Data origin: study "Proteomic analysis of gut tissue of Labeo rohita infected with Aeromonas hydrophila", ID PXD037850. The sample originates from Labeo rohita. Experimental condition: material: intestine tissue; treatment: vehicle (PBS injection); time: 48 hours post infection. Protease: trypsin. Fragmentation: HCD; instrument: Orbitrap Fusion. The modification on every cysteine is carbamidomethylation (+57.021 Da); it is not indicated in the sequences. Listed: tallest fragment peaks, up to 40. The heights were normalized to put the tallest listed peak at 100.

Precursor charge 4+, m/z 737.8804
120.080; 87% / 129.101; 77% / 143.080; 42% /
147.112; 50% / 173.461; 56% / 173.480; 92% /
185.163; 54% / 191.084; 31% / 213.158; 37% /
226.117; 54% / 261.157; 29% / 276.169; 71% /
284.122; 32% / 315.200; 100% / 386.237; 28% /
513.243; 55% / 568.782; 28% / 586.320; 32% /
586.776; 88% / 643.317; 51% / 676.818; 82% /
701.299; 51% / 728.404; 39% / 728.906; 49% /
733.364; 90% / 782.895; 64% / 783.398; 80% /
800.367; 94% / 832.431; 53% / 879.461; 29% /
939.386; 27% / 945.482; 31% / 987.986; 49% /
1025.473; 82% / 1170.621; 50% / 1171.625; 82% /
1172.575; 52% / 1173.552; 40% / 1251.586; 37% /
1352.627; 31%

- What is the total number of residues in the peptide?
  29 residues.

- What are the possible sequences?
  SMGGRPDVPQFLVVITDGEAHDAVAAPAK
Estimated confidence: high, 99%

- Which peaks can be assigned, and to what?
  147.11 y1+; 315.20 y3+; 386.24 y4+; 879.46 y9+; 568.78 y12++; 1251.59 y13+; 1352.63 y14+; 676.82 y14++; 733.36 y15++; 782.90 y16++; 832.43 y17++; 701.30 b7+; 800.37 b8+; 1025.47 b10+; 513.24 b10++; 586.78 b11++; 643.32 b12++; 129.10 y1-H2O+; 191.08 a2+; 143.08 AA internal; 185.16 LV-CO internal; 213.16 LV internal; 226.12 PQ internal; 261.16 FL internal; 120.08 immonium F; 783.40 y16++ isotope

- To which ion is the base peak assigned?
  Identity of m/z 315.200: y3+ - the last 3 residues (PAK), charge 1+.

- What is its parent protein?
  Collagen alpha-6(VI) chain (H4Q32_017381, A0ABQ8LZM1), residues 827 to 855.

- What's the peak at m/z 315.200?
  At m/z 315.200: y3+, corresponding to the last 3 residues (PAK), charge 1+.